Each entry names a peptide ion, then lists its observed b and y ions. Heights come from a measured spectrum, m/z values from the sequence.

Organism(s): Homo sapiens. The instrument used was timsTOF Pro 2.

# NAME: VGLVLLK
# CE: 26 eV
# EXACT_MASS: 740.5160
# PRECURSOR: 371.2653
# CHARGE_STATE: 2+
m/z	height [%]	ion
260.1969	46	y2
270.1812	100	b3
373.2809	96	y3
472.3493	84	y4
585.4334	32	y5
642.4549	100	y6
END

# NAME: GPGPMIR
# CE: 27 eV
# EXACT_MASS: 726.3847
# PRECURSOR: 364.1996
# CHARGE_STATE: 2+
m/z	height [%]	ion
288.2030	100	y2
419.2435	37	y3
516.2963	55	y4
553.2803	51	b6
573.3177	69	y5
END

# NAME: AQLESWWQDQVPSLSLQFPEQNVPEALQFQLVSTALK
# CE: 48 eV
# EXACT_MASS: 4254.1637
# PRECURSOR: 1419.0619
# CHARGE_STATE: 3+
m/z	height [%]	ion
442.2296	8	b4
519.3137	19	y5
618.3821	51	y6
772.9377	88	y14++
822.4720	67	y15++
859.5247	91	y8
943.5227	77	y17++
1056.5704	80	y19++
1130.1046	99	y20++
1294.1919	61	y23++
1371.6328	36	b11
1442.7764	100	y26++
1544.8683	17	y14
END

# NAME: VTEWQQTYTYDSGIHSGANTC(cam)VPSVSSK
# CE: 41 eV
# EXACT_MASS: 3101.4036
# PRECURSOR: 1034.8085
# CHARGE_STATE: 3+
m/z	height [%]	ion
321.1768	33	y3
330.1660	46	b3
507.2773	32	y5
516.2453	41	b4
604.3301	28	y6
644.3038	100	b5
703.3985	25	y7
715.8383	42	y14++
772.3624	39	b6
772.3803	21	y15++
800.8911	27	y16++
844.4070	64	y17++
873.4101	39	b7
901.9205	15	y18++
905.4076	23	b15++
948.9236	31	b16++
983.4521	18	y19++
1012.9529	34	b18++
1033.9761	33	y20++
1036.4734	54	b8
1069.9744	13	b19++
1115.5077	22	y21++
1120.4982	27	b20++
1137.5211	16	b9
1149.5569	15	y11
1166.0315	27	y22++
1206.5784	16	y12
1230.0608	29	y23++
1294.0901	36	y24++
1298.5741	3	b23++
1300.5845	18	b10
1387.1298	29	y25++
1415.6115	16	b11
1451.6510	24	y26++
1478.6564	27	b27++
1502.1749	16	y27++
END

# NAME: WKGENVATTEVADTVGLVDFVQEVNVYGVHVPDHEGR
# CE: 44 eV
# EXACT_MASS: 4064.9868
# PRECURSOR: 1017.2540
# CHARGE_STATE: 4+
m/z	height [%]	ion
232.1404	37	y2
498.2419	35	y4
608.3038	71	b11++
643.8224	57	b12++
701.3359	61	b13++
710.3217	65	y6
714.3569	68	b6
739.8604	17	y13++
751.8597	26	b14++
789.3946	39	y14++
801.3939	38	b15++
829.9047	54	b16++
886.4418	43	b8
886.4467	62	b17++
917.9452	29	y16++
946.4490	26	y8
993.4944	25	b19++
1041.0135	12	y18++
1067.0286	16	b20++
1098.5271	100	y19++
1148.0613	49	y20++
1180.5920	37	b22++
1204.6033	41	y21++
1215.6005	23	b11
1233.1140	38	y22++
1282.6482	62	y23++
1401.6644	5	b13
1426.2041	55	y26++
END

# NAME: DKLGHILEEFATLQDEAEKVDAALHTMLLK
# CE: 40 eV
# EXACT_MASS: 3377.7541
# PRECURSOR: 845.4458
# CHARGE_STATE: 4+
m/z	height [%]	ion
518.2771	89	b9++
627.3299	100	b11++
677.8537	89	b12++
770.4318	74	y14++
777.4617	36	b7
798.4250	75	b14++
892.4666	81	y16++
956.4958	73	y17++
1035.5470	58	b9
1063.5618	64	y19++
1468.8192	42	y13
END

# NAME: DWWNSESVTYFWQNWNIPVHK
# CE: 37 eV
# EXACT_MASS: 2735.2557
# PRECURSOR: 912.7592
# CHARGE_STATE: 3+
m/z	height [%]	ion
284.1717	31	y2
302.1135	32	b2
480.2929	24	y4
488.1928	47	b3
568.3040	37	y9++
593.3770	20	y5
602.2358	36	b4
661.3436	35	y10++
689.2678	30	b5
707.4199	60	y6
734.8779	16	y11++
818.3104	9	b6
866.9333	44	y13++
893.4992	24	y7
905.3424	12	b7
916.4676	26	y14++
959.9836	37	y15++
1004.4108	10	b8
1007.5421	19	y8
1024.5049	34	y16++
1068.0209	56	y17++
1125.0424	100	y18++
1135.6007	29	y9
1218.0820	70	y19++
1268.5219	28	b10
1321.6801	21	y10
END

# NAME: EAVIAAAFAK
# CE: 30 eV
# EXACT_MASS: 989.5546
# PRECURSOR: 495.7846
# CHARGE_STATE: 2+
m/z	height [%]	ion
218.1499	28	y2
300.1554	16	b3
365.2183	19	y3
436.2554	20	y4
507.2926	41	y5
555.3137	16	b6
578.3297	47	y6
691.4138	100	y7
790.4822	30	y8
844.4564	13	b9
861.5193	17	y9
END

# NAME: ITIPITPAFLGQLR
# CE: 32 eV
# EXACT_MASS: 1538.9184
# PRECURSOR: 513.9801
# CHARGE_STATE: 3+
m/z	height [%]	ion
328.2231	4	b3
416.2616	44	y3
425.2758	36	b4
451.2664	46	y8++
473.2831	100	y4
501.7902	17	y9++
586.3671	88	y5
639.4076	42	b6
733.4355	33	y6
804.4727	28	y7
807.4975	31	b8
901.5254	50	y8
1002.5731	40	y9
1212.7100	26	y11
END